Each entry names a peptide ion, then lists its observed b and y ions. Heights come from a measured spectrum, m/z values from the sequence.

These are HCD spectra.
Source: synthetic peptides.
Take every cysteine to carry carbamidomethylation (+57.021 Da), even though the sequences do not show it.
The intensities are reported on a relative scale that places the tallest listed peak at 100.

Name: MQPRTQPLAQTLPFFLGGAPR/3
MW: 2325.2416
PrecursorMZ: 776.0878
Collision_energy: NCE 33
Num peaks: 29
175.119 2 y1
260.106 13 b2
272.172 4 y2
371.687 4 b6 2+
400.230 2 y4
420.213 5 b7 2+
457.252 15 y5
476.755 4 b8 2+
481.266 5 y9 2+
512.274 5 b9 2+
537.808 2 y10 2+
570.336 10 y6
576.303 3 b10 2+
614.308 1 b5
626.827 4 b11 2+
717.404 13 y7
742.366 18 b6
864.473 9 y8
952.503 11 b8
961.525 100 y9
1023.540 17 b9
1034.078 5 y19 2+
1074.609 7 y10
1151.599 3 b10
1175.657 7 y11
1252.647 3 b11
1303.716 2 y12
1365.731 5 b12
1374.753 2 y13

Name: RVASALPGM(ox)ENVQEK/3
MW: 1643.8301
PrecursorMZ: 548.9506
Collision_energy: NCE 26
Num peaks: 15
147.113 2 y1
276.155 2 y2
404.214 2 y3
447.205 2 y7 2+
485.283 28 b5
503.282 1 y4
524.242 100 y9 2+
580.784 2 y10 2+
598.367 68 b6
617.325 3 y5
746.368 4 y6
752.441 3 b8
893.403 3 y7
950.425 7 y8
1047.478 12 y9

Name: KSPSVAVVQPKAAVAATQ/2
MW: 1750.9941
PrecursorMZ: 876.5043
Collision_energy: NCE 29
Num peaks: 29
147.076 100 y1
216.134 21 b2
248.124 98 y2
313.187 10 b3
319.161 17 y3
390.198 13 y4
400.219 6 b4
489.267 10 y5
499.287 25 b5
570.325 25 b6
596.856 10 b12 2+
632.375 21 b13 2+
669.393 47 b7
681.909 21 b14 2+
717.427 14 b15 2+
752.946 29 b16 2+
768.461 57 b8
768.941 20 y16 2+
803.470 46 b17 2+
856.489 85 y9
896.520 98 b9
984.547 24 y10
1083.616 35 y11
1182.684 19 y12
1192.705 7 b12
1253.721 26 y13
1263.742 12 b13
1362.810 17 b14
1433.848 7 b15

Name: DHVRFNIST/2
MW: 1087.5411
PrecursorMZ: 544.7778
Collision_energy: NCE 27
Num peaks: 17
120.066 18 y1
207.098 34 y2
253.093 42 b2
320.182 2 y3
352.162 10 b3
385.191 86 b6 2+
418.735 6 y7 2+
441.733 100 b7 2+
485.249 98 b8 2+
487.264 13 y8 2+
508.263 6 b4
655.331 3 b5
737.394 10 y6
769.374 31 b6
836.462 19 y7
882.458 28 b7
969.490 8 b8

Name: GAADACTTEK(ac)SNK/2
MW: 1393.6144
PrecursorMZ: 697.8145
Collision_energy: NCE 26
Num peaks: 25
129.066 21 b2
147.113 6 y1
200.103 23 b3
261.156 10 y2
315.130 40 b4
348.188 32 y3
386.167 38 b5
505.235 16 y8 2+
518.293 23 y4
540.753 11 y9 2+
546.198 15 b6
598.267 10 y10 2+
633.785 23 y11 2+
647.336 18 y5
669.304 3 y12 2+
748.384 43 y6
849.431 72 y7
877.336 3 b9
1009.462 100 y8
1047.441 7 b10
1080.499 51 y9
1134.473 4 b11
1195.526 35 y10
1248.516 2 b12
1266.563 7 y11

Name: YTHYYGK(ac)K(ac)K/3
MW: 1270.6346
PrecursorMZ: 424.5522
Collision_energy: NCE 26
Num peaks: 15
147.113 9 y1
244.166 5 y3 2+
272.676 5 y4 2+
317.218 36 y2
354.208 6 y5 2+
402.177 32 b3
435.740 2 y6 2+
487.324 19 y3
504.269 33 y7 2+
544.345 66 y4
554.793 100 y8 2+
565.241 11 b4
707.409 33 y5
785.325 2 b6
870.472 51 y6

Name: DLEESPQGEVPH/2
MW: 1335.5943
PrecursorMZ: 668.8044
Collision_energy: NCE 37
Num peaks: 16
156.077 38 y1
229.118 55 b2
253.130 100 y2
352.198 12 y3
358.161 19 b3
382.190 17 y7 2+
425.706 2 y8 2+
487.203 5 b4
538.262 16 y5
574.235 1 b5
666.321 3 y6
763.373 21 y7
850.405 7 y8
856.368 2 b8
979.448 3 y9
1108.491 2 y10

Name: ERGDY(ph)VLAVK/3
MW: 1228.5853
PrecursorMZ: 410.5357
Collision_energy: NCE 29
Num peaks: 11
147.113 80 y1
215.655 4 y4 2+
246.181 55 y2
286.151 4 b2
317.218 88 y3
351.118 4 b5 2+
430.302 100 y4
458.199 55 b4
529.371 10 y5
701.229 58 b5
800.297 32 b6

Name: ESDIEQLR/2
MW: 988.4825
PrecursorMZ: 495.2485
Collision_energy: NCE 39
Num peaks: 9
175.119 36 y1
217.082 3 b2
288.203 17 y2
332.109 3 b3
416.262 42 y3
545.304 100 y4
658.388 31 y5
773.415 23 y6
860.447 8 y7

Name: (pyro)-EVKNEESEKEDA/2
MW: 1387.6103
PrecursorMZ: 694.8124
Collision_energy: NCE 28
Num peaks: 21
205.082 9 y2
334.124 8 y3
339.203 9 b3
453.246 10 b4
462.219 20 y4
525.715 1 y9 2+
528.254 2 b9 2+
582.288 15 b5
589.762 23 y10 2+
591.262 7 y5
592.775 53 b10 2+
650.289 100 b11 2+
678.294 22 y6
711.331 12 b6
798.363 4 b7
807.337 14 y7
927.405 16 b8
936.379 13 y8
1050.422 23 y9
1055.500 20 b9
1184.543 3 b10